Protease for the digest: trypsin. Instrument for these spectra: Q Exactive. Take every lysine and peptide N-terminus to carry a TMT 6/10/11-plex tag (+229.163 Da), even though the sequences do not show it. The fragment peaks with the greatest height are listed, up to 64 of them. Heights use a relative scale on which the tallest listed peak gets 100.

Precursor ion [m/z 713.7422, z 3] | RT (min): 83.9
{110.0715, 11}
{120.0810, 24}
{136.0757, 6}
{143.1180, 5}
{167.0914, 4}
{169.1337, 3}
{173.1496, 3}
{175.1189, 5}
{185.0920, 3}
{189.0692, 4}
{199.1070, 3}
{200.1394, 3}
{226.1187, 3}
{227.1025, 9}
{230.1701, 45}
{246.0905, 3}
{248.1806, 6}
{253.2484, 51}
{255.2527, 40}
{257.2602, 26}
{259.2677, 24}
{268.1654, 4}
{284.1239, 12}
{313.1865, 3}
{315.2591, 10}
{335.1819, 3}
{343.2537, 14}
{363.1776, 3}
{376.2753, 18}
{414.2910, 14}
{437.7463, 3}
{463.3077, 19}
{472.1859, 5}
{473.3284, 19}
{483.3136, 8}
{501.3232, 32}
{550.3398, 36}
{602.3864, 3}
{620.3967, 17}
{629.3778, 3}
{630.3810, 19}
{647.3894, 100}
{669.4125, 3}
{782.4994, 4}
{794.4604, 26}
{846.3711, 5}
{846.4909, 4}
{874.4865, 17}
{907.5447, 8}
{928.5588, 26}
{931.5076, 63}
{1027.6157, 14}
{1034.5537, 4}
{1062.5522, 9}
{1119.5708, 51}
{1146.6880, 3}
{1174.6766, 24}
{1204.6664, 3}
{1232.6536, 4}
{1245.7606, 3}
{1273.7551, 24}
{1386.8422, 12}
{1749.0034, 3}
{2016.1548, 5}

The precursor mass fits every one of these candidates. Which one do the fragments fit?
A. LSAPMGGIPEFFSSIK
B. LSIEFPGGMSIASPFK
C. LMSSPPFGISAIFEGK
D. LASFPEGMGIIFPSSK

Answer: D (LASFPEGMGIIFPSSK). Count of matched b and y ions: 3 for A, 3 for B, 2 for C and 14 for D.

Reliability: 90%
Ions assigned: 376.2753 [y1], 463.3077 [y2], 550.3398 [y3], 647.3894 [y4], 794.4604 [y5], 907.5447 [y6], 343.2537 [b1], 414.2910 [b2], 501.3232 [b3], 874.4865 [b6], 931.5076 [b7], 1062.5522 [b8], 1119.5708 [b9], 1232.6536 [b10], 629.3778 [y4-H2O], 483.3136 [b3-H2O], 630.3810 [b4-H2O], 315.2591 [a1], 473.3284 [a3], 846.4909 [a6], 1034.5537 [a8], 1204.6664 [a10], 185.0920 [int(PS)], 189.0692 [int(GM)], 199.1070 [int(PE-CO)], 227.1025 [int(PE)], 246.0905 [int(GMG)], 284.1239 [int(PEG)], 472.1859 [int(PEGMG)], 120.0810 [imm(F)], 230.1701 [whole tag]